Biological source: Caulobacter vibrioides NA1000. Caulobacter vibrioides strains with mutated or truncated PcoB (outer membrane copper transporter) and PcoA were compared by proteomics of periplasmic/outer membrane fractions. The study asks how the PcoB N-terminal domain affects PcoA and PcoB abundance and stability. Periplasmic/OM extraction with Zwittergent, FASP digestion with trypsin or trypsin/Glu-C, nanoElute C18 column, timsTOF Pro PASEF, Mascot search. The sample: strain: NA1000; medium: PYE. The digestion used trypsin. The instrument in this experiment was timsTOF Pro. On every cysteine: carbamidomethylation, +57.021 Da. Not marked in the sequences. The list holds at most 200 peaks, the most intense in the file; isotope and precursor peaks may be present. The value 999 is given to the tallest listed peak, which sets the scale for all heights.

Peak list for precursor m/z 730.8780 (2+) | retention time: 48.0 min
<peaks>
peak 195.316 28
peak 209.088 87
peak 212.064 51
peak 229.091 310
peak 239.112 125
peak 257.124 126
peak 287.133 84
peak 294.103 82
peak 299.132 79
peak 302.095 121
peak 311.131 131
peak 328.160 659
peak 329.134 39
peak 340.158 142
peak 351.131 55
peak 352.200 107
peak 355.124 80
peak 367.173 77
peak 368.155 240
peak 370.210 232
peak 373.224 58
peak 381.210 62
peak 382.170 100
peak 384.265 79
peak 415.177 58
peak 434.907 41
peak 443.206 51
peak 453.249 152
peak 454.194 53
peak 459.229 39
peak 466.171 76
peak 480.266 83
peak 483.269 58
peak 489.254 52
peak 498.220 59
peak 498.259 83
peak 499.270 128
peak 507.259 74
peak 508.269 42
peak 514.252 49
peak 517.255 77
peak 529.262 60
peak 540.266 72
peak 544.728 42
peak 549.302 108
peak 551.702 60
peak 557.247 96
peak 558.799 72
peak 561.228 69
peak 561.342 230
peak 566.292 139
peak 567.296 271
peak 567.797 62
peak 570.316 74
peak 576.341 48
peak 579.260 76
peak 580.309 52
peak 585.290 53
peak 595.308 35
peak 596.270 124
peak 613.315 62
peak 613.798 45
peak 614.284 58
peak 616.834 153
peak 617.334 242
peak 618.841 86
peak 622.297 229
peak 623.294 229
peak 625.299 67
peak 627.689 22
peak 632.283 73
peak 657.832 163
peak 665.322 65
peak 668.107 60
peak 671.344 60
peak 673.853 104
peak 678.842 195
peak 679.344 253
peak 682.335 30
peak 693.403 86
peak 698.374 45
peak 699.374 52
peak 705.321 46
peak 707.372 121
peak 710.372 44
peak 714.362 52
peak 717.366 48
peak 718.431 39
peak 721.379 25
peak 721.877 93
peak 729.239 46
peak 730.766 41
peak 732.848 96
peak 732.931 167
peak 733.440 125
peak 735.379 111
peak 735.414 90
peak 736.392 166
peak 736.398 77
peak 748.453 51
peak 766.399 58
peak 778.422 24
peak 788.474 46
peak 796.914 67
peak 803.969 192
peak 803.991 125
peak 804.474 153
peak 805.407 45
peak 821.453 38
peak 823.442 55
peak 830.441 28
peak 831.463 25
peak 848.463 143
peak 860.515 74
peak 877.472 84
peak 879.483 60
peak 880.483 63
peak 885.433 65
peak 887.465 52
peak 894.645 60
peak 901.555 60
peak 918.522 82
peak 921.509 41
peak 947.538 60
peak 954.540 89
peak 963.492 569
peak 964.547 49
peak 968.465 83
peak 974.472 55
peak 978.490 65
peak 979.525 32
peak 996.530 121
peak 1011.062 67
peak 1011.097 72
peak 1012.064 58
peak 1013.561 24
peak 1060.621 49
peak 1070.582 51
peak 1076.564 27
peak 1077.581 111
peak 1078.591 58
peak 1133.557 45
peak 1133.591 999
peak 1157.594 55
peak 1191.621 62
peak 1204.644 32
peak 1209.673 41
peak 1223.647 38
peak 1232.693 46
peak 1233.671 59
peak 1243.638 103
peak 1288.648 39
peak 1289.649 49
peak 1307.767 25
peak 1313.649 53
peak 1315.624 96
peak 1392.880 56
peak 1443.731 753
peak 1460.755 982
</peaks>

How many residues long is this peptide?
The peptide is 13 residues long.

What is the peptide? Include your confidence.
1. NNVGLDLLDHLTH, 0.99

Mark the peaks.
y(2) = 257.124; y(3) = 370.210; y(4) = 507.259; y(5) = 622.297; y(6) = 735.379; y(7) = 848.463; y(8) = 963.492; y(9) = 1076.564; y(10) = 1133.591; y(10)++ = 567.296; y(11)++ = 616.834; y(12)++ = 673.853; b(2) = 229.091; b(3) = 328.160; b(5) = 498.259; b(11) = 1204.644; y(2)-H2O = 239.112; y(3)-H2O = 352.200; y(4)-H2O = 489.254; y(6)-H2O = 717.366; y(7)-H2O = 830.441; b(2)-NH3 = 212.064; b(3)-NH3 = 311.131; b(4)-H2O = 367.173; b(4)-NH3 = 368.155; b(6)-NH3 = 596.270; b(8)-H2O = 821.453; b(12)-NH3 = 1288.648; precursor-H2O++ = 721.877; y(10)++ iso1 = 567.797; b(12)-NH3 iso1 = 1289.649

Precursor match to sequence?
The calculated m/z comes out at 730.8782, for an error of -0.3 ppm.

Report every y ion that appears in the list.
y2, y3, y4, y5, y6, y7, y8, y9, y10, y11 and y12.

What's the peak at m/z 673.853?
The annotation at m/z 673.853 is y(12)++, which stands for the last 12 residues (NVGLDLLDHLTH), charge 2+.

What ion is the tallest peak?
m/z 1133.591, ion y(10), the last 10 residues (GLDLLDHLTH), charge 1+.